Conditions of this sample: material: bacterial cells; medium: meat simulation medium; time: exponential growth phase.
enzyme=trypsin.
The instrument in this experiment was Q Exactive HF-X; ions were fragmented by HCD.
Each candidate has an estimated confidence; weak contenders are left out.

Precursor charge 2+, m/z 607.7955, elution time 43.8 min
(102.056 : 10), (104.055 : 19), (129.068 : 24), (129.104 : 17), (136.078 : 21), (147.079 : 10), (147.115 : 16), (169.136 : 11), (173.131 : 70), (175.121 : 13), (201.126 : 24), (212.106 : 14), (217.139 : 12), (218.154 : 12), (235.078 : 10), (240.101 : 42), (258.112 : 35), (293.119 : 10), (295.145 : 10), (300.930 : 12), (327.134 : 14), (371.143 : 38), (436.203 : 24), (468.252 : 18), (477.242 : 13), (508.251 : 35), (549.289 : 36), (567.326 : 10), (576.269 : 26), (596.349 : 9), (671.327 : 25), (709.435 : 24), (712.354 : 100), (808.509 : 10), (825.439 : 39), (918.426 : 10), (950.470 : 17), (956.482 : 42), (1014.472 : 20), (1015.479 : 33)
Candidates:
1) EQMIYIC(+57.02)TR with an M+1 precursor [highly likely]
Modified residues: carbamidomethylation on C7
Elemental formula: C51H84N14O16S2
Intensity explained: 45%
Fragment ions: a1 102.056; imm(M) 104.055; imm(Y) 136.078; y1 175.121; b2-18 240.101; b2 258.112; b3-18 371.143; y3 436.203; y4 549.289; y5 712.354; y6 825.439; y7 956.482
Probably co-isolated: KIPEAGIVPNDLGEGDAK/3 at m/z 608.33, with y1 147.115; y2 218.154; y6 576.269; b6 596.349; b7 709.435; b8 808.509; y9 918.426; y10 1015.479